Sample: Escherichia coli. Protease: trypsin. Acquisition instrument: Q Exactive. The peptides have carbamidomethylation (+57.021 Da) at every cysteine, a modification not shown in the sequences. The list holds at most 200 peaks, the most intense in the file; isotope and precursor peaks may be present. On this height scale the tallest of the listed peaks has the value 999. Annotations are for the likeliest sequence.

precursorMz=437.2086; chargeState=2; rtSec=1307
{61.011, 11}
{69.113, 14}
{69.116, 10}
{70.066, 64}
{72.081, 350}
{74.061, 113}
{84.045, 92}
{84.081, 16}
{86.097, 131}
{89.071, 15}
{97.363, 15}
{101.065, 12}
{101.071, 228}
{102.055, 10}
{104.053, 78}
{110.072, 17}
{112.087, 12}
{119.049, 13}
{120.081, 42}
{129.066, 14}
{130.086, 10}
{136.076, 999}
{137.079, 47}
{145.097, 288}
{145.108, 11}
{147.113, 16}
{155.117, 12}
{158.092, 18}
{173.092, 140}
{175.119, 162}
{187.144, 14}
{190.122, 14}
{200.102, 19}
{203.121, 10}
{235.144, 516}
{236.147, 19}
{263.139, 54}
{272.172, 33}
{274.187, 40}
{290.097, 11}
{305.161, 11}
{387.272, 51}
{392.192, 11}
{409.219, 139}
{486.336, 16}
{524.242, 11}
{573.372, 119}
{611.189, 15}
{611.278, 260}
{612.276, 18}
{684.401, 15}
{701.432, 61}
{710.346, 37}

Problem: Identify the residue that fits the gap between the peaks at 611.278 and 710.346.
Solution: Difference 99.068, in line with valine (V) (residue mass 99.068).

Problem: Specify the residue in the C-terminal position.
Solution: Residue: arginine (R).

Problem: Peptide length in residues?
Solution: It has 7 residues.

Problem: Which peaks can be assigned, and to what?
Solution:
72.081 → V immonium
112.087 → R-17 immonium
120.081 → F immonium
136.076 → Y immonium
137.079 → Y immonium 13C
158.092 → y1-17
175.119 → y1
235.144 → a2
236.147 → a2 13C
263.139 → b2
290.097 → internal-SDS
305.161 → y2-17
392.192 → y3-17
409.219 → y3
524.242 → y4
611.278 → y5
710.346 → y6

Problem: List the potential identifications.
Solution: {"YVSDSFR": 0.99}
Likely also present: TAQSVLVR, 2+, precursor 437.26. Ions: b2 173.092, y2 274.187, y3 387.272, y4 486.336, y5 573.372, y6 701.432